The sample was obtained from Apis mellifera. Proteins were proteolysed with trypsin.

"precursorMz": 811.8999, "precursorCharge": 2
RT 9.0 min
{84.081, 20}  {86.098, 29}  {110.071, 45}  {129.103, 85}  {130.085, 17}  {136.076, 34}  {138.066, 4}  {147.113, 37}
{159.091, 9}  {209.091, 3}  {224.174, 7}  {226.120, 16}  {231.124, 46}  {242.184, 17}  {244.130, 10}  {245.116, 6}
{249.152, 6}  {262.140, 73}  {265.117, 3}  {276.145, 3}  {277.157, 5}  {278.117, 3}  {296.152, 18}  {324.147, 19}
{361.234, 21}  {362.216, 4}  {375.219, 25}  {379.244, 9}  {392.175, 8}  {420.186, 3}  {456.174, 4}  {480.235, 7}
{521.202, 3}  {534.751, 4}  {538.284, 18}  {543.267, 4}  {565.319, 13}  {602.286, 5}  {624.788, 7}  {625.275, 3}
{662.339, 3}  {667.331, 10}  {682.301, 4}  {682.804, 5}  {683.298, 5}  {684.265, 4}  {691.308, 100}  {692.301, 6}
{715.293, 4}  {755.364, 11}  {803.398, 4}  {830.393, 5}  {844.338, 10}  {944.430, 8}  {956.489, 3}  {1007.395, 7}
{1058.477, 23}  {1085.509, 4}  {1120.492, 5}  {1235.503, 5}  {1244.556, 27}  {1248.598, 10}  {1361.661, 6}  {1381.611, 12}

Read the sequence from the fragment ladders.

The precursor, m/z 811.8999 with charge state 2+, has neutral mass 1621.785 Da.

Start at 19.018 (water plus a proton) and follow the y series from the C-terminus:
y1 147.113: +128.095 = K
y2 262.140: +115.027 = D
y3 375.219: +113.079 = L/I
y4 538.284: +163.065 = Y
y5 667.331: +129.047 = E
y6 830.393: +163.062 = Y
y7 944.430: +114.037 = N
y8 1058.477: +114.047 = N
y9 1244.556: +186.079 = W
y10 1381.611: +137.055 = H
MH+ exceeds the last y ion by 241.18, corresponding to a gap that could be K + L/I

From a start of one proton (1.007), the b ions read from the N-terminal end:
b2 242.184: +241.177 = a gap that could be K + L/I
b3 379.244: +137.060 = H
b4 565.319: +186.075 = W
b? 1085.509: +520.190 = an unread stretch
b? 1361.661: +276.152 = a gap that could be L/I + Y
Gap from the last b ion to MH+ - H2O: 243.12 = a gap that could be D + K, or R + S

What the steps support is <241.177>HWNNYEYLDK; they leave the rest open. Read L as L or I.

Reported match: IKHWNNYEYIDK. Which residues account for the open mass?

IK weighs 241.179, for the gap of 241.177.
The peptide's calculated mass is 1621.789 Da.

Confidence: 99%
Annotated peaks:
147.113  y1+
262.140  y2+
375.219  y3+
538.284  y4+
667.331  y5+
830.393  y6+
944.430  y7+
1058.477  y8+
1244.556  y9+
1381.611  y10+
691.308  y10++
755.364  y11++
242.184  b2+
379.244  b3+
565.319  b4+
956.489  b7+
1085.509  b8+
543.267  b8++
1248.598  b9+
624.788  b9++
1361.661  b10+
129.103  y1-H2O+
130.085  y1-NH3+
244.130  y2-H2O+
245.116  y2-NH3+
682.301  y10-H2O++
682.804  y10-NH3++
224.174  b2-H2O+
361.234  b3-H2O+
362.216  b3-NH3+
662.339  b5-NH3+
534.751  b8-NH3++
803.398  precursor-NH3++
277.157  internal-YI
278.117  internal-NY
296.152  internal-HW-CO
324.147  internal-HW
392.175  internal-YID
456.174  internal-YEY
521.202  internal-NNYE
84.081  imm(K-NH3)
86.098  imm(L/I)
110.071  imm(H)
136.076  imm(Y)
159.091  imm(W)
683.298  y10-NH3++ isotope